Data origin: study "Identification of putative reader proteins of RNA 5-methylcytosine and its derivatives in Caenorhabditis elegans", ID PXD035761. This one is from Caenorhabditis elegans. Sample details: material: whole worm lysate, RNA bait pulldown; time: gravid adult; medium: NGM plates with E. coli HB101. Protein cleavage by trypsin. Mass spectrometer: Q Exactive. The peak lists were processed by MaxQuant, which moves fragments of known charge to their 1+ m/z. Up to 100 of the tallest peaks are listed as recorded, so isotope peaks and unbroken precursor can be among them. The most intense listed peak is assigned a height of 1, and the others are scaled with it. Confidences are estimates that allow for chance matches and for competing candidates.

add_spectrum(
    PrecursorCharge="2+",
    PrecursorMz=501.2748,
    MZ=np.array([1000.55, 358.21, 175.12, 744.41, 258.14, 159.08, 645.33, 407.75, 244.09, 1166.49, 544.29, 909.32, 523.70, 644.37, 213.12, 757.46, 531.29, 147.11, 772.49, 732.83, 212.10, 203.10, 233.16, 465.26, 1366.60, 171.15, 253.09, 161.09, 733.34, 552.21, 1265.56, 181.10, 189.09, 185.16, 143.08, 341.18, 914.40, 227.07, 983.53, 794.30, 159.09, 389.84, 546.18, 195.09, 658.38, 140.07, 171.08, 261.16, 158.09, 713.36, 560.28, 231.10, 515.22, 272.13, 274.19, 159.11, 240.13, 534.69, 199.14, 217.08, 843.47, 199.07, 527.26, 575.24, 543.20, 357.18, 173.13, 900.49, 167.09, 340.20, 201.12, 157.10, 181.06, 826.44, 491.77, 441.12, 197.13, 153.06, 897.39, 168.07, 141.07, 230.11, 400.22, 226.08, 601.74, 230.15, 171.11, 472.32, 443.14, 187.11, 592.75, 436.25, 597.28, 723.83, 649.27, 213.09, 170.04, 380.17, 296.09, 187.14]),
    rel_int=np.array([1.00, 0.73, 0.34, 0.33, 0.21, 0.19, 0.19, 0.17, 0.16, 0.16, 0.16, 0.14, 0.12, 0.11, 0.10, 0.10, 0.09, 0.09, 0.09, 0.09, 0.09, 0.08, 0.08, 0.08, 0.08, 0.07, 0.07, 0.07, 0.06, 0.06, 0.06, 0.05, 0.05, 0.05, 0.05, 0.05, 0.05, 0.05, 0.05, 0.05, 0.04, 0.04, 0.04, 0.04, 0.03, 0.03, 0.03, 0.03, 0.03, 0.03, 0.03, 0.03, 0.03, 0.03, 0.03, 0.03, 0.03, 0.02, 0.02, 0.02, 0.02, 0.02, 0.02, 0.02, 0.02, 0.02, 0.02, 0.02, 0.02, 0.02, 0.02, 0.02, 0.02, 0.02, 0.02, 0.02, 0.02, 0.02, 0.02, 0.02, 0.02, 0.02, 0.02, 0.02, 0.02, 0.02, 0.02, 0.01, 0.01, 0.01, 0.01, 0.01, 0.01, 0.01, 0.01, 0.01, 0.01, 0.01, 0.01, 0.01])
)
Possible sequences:
* TGVVTWPNK (99%)
Modified residues: none
Calculated mass: 1000.5342 Da
Matched intensity: 31%
Protein: Endo/exonuclease/phosphatase domain-containing protein (CELE_T08B6.4, O44527)
Protein positions: 343-351
Taxon: Caenorhabditis elegans
Observed mass: 1000.535 Da
Fragment ions: y3 at 358.21, y6 at 744.41, b3 at 258.14, b2 at 159.08, y5 at 645.33, y4 at 544.29, y1 at 147.11, y3-NH3 at 341.18, immonium W at 159.09, y2 at 261.16, b3-H2O at 240.13, y7 at 843.47, y4-NH3 at 527.26, y8 at 900.49, y3-H2O at 340.20, y7-NH3 at 826.44, b2-H2O at 141.07, a3 at 230.15